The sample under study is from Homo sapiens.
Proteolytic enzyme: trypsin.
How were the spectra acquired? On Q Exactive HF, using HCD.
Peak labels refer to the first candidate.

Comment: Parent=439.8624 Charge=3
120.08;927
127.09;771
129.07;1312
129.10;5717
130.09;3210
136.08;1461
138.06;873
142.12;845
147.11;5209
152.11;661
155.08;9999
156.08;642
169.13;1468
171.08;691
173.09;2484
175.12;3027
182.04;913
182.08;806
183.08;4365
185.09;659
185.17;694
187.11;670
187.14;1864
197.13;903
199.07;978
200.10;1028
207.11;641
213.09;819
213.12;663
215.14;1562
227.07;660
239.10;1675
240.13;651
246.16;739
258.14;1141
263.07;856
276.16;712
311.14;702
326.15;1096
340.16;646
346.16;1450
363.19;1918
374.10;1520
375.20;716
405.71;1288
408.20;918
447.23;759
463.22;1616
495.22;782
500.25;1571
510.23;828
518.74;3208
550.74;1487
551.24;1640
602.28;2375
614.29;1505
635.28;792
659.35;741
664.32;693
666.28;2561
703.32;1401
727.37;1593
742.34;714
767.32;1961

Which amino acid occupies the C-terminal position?
Lysine (K).

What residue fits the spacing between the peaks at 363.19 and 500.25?
Delta = 137.06; match: histidine (H) (residue mass 137.06).

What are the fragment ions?
129.10 y(1)-H2O
147.11 y(1)
183.08 b(2)-H2O
130.09 y(1)-NH3
173.09 a(2)
363.19 y(3)
551.24 y(9)-NH3++ 13C
463.22 y(8)-CH4SO++
727.37 y(6)
500.25 y(4)
614.29 y(5)
550.74 y(9)-NH3++
346.16 y(3)-NH3
258.14 y(2)-H2O
495.22 y(8)++
276.16 y(2)
311.14 b(3)-H2O

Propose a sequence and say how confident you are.
EAQDM[Oxidation]LNHSEK
Match probability: 0.99
Close rivals: none in contention

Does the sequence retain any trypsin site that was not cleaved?
No, none.